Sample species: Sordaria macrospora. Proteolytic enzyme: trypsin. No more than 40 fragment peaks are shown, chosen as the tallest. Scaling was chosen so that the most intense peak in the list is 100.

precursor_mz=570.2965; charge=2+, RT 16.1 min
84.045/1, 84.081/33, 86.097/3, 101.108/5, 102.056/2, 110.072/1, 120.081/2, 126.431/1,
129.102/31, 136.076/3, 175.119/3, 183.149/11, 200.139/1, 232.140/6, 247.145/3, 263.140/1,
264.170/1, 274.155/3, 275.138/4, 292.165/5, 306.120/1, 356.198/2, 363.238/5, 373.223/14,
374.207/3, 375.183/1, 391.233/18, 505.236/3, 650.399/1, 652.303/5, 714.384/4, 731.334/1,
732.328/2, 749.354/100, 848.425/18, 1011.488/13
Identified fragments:
| m/z | ion |
|---|---|
| 175.12 | y1 |
| 232.14 | y2 |
| 505.24 | y5 |
| 652.30 | y6 |
| 749.35 | y7 |
| 375.18 | y7²⁺ |
| 848.43 | y8 |
| 1011.49 | y9 |
| 292.17 | b2 |
| 391.23 | b3 |
| 732.33 | y7-NH3 |
| 274.16 | b2-H2O |
| 275.14 | b2-NH3 |
| 373.22 | b3-H2O |
| 374.21 | b3-NH3 |
| 101.11 | a1 |
| 264.17 | a2 |
| 363.24 | a3 |
| 263.14 | int(YV) |
| 84.05 | Imm-E-H2O |
| 84.08 | Imm-K-NH3 |
| 102.06 | Imm-E |
| 120.08 | Imm-F |
| 136.08 | Imm-Y |
Candidate sequences: {"KYVPFSGEGR": "99%"}
Mods: none
Elemental formula: C52H78N14O15
Matched intensity: 80%
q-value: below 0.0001
Taxon: Sordaria macrospora